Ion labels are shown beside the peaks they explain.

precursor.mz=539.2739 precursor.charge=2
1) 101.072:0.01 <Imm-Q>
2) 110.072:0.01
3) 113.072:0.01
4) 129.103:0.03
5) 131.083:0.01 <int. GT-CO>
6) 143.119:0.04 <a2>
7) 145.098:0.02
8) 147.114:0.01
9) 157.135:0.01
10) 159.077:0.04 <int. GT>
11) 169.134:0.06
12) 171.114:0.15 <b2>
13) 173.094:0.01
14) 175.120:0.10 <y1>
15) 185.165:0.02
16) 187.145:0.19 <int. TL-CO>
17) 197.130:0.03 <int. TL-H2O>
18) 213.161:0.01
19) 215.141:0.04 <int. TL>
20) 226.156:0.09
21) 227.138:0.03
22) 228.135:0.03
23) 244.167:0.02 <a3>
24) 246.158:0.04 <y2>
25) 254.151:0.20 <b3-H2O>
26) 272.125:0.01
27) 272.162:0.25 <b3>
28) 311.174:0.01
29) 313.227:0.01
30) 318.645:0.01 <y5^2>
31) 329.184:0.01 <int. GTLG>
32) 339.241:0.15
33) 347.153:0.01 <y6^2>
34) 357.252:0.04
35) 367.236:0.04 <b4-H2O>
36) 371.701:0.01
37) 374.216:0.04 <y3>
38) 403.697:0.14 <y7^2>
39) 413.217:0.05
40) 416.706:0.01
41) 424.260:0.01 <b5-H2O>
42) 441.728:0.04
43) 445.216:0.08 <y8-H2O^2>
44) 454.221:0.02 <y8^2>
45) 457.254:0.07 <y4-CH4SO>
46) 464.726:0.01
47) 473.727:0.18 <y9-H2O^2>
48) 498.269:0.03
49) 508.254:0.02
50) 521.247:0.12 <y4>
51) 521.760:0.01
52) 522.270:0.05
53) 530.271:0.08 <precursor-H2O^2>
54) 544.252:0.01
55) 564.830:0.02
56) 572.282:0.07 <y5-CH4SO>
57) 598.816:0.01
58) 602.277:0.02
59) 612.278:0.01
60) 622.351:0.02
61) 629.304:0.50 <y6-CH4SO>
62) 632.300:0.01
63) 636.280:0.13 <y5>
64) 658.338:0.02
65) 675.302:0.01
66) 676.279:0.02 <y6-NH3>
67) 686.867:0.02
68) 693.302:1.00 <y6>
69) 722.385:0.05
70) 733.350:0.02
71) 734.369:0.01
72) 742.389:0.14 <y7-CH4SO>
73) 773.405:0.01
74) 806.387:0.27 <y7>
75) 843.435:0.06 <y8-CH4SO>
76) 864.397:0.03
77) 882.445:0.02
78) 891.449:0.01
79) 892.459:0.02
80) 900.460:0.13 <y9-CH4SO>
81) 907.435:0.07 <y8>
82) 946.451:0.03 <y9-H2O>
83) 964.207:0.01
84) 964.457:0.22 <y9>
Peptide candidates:
1) LGTLGDM(+15.99)QAR: 0.99
Mods: oxidation on M7
Molecular formula: C43H76N14O16S
Precursor mass error: +4.5 ppm
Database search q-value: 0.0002
Protein: FAD-dependent pyridine nucleotide-disulfide oxidoreductase (DEACI_0789, A0A8S0WHM5)
Species: Acididesulfobacillus acetoxydans
Order not shown by the fragments: none

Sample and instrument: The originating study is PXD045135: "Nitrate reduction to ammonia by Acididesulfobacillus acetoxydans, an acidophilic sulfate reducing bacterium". The sample analysed here came from Acididesulfobacillus acetoxydans. Sample conditions: strain: DSM 29876; material: cells; medium: anoxic basal medium with glycerol and yeast extract; time: mid-exponential phase; treatment: nitrate as electron acceptor (20 mM nitrate). Enzyme used for proteolysis: trypsin. Setup: Orbitrap Exploris 480, HCD.